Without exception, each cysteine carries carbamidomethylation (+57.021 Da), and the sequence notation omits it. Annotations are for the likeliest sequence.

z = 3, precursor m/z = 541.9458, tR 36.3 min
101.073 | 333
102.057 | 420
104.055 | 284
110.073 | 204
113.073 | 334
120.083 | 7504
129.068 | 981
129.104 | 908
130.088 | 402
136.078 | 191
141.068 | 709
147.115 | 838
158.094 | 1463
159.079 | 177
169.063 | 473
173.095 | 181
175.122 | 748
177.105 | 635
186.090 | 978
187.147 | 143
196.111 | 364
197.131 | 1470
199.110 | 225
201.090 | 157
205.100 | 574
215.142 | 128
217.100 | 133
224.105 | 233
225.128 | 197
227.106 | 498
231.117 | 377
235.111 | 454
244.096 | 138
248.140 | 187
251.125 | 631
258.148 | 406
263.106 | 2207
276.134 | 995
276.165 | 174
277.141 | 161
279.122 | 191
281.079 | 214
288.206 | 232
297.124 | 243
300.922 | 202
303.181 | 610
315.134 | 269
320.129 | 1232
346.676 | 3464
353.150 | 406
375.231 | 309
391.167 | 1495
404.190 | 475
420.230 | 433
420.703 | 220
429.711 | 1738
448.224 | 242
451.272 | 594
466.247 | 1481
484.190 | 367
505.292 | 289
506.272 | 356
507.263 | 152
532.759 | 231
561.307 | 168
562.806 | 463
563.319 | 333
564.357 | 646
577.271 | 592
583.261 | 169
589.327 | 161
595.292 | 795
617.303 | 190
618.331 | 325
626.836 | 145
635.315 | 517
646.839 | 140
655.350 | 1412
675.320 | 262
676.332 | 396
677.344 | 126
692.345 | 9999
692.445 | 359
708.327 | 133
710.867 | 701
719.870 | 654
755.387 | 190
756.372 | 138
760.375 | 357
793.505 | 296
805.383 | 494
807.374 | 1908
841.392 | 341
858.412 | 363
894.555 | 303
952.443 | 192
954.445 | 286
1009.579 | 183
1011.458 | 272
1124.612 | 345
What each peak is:
m/z 175.122: y1
m/z 288.206: y2
m/z 451.272: y3
m/z 564.357: y4
m/z 692.445: y5
m/z 793.505: y6
m/z 894.555: y7
m/z 1009.579: y8
m/z 505.292: y8 2+
m/z 1124.612: y9
m/z 562.806: y9 2+
m/z 626.836: y10 2+
m/z 655.350: y11 2+
m/z 719.870: y12 2+
m/z 755.387: y13 2+
m/z 186.090: b2
m/z 315.134: b3
m/z 618.331: y10-NH3 2+
m/z 646.839: y11-NH3 2+
m/z 710.867: y12-H2O 2+
m/z 169.063: b2-NH3
m/z 297.124: b3-H2O
m/z 158.094: a2
m/z 101.073: imm Q
m/z 102.057: imm E
m/z 136.078: imm Y
ID: NAEGQDDTTKLYLR (very high, 99%)
Molecular formula: C68H110N20O26
Calculated monoisotopic mass: 1622.7900 Da

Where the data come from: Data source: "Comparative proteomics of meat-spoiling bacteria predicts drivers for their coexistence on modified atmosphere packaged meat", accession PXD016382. The sample: material: bacterial cells; medium: meat simulation medium; time: exponential growth phase. Digestion protease: trypsin. For these measurements the instrument was Q Exactive HF-X and fragmentation was done by HCD.